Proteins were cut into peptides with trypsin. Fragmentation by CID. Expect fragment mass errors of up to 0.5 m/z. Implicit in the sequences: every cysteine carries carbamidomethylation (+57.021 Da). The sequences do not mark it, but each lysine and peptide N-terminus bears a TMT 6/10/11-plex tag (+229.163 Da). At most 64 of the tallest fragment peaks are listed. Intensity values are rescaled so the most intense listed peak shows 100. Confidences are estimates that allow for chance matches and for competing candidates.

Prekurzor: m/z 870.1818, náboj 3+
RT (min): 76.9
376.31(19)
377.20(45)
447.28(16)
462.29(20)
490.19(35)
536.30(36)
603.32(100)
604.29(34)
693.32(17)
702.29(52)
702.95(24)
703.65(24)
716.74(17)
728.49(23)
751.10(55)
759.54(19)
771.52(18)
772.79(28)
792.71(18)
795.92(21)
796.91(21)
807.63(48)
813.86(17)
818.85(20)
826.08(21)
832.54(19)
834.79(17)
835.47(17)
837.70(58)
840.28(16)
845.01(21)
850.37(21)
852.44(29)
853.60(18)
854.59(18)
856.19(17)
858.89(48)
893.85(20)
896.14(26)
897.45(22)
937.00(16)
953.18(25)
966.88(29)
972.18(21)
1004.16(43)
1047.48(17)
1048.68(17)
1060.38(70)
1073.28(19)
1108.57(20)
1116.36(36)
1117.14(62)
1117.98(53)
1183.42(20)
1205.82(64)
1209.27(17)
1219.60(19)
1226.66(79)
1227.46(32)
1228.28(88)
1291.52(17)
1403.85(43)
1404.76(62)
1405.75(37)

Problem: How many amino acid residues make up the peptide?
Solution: 17 amino acid residues.

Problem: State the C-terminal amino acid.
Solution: K = lysine.

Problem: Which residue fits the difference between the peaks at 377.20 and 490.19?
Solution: It works out to 112.99, which fits leucine or isoleucine (L/I) (residue mass 113.08).

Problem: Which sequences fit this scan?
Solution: FILTSGKPPTIVCSICK
Assignment confidence: 99%

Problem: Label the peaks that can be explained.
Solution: {"y1": 376.31, "b1": 377.20, "a2": 462.29, "b2": 490.19, "y2": 536.30, "b3 or b7 2+": 603.32, "y10 2+": 702.29, "b10 2+": 751.10, "b11 2+": 807.63, "b13 2+": 937.00, "y13 2+": 953.18, "y15 2+": 1060.38, "y7": 1108.57, "b16 2+ or y16 2+": 1117.14, "b7": 1205.82, "y10": 1403.85}

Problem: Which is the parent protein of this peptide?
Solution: Terminal uridylyltransferase 4 (TUT4, Q5TAX3), residues 903 to 919.

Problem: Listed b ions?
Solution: b1, b2, b7, b10, b11 and b13.